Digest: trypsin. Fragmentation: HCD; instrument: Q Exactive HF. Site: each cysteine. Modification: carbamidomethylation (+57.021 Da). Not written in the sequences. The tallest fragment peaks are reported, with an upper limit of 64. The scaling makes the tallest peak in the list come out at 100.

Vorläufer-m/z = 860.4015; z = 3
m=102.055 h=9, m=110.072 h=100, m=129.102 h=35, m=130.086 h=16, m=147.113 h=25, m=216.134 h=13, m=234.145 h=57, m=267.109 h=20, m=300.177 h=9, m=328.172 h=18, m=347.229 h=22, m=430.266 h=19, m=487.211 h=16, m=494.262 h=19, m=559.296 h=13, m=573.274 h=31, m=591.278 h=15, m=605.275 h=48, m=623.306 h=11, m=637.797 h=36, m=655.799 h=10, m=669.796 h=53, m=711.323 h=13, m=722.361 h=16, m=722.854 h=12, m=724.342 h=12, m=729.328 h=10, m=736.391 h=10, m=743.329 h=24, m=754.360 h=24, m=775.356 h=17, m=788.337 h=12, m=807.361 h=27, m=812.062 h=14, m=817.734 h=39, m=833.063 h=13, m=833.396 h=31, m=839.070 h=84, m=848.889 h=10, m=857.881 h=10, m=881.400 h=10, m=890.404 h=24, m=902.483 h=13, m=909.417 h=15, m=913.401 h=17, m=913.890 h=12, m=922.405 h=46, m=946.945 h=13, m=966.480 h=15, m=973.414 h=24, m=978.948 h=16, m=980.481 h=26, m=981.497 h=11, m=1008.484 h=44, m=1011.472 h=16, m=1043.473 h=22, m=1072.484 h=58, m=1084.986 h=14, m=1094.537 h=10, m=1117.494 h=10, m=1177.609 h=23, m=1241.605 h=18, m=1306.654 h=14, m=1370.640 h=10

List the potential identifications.
RGNPM(ox)SEQGVHEFQTEIEM(ox)LSK
How sure: firm

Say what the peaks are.
* 147.113 = y1 +K
* 234.145 = y2 +S
* 347.229 = y3 +L
* 494.262 = y4 +M(ox)
* 623.306 = y5 +E
* 736.391 = y6 +I
* 966.480 = y8 +TE
* 1094.537 = y9 +Q
* 1241.605 = y10 +F
* 1370.640 = y11 +E
* 754.360 = y12++ +H
* 328.172 = b3 +RGN
* 788.337 = b7
* 973.414 = b9 +QG
* 487.211 = b9++
* 1072.484 = b10 +V
* 605.275 = b11++ +H
* 669.796 = b12++ +E
* 743.329 = b13++ +F
* 807.361 = b14++ +Q
* 857.881 = b15++ +T
* 922.405 = b16++ +E
* 978.948 = b17++ +I
* 1043.473 = b18++ +E
* 129.102 = y1-H2O
* 130.086 = y1-NH3
* 216.134 = y2-H2O
* 430.266 = y4-CH4SO
* 902.483 = y8-CH4SO
* 1177.609 = y10-CH4SO
* 1306.654 = y11-CH4SO
* 722.361 = y12-CH4SO++
* 909.417 = b9-CH4SO
* 1008.484 = b10-CH4SO
* 913.401 = b16-H2O++
* 913.890 = b16-NH3++
* 300.177 = a3
* 839.070 = p-CH4SO+++
* 267.109 = internal-HE
* 102.055 = imm E
* 110.072 = imm H

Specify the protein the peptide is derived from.
Receptor-like protein kinase FERONIA (FER, Q9SCZ4), residues 566 to 587 (other genes whose proteins hold it: 4).

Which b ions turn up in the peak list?
b3, b7, b9, b10, b11, b12, b13, b14, b15, b16, b17 and b18.

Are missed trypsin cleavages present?
Cleavage did not occur after R1; the total is 1.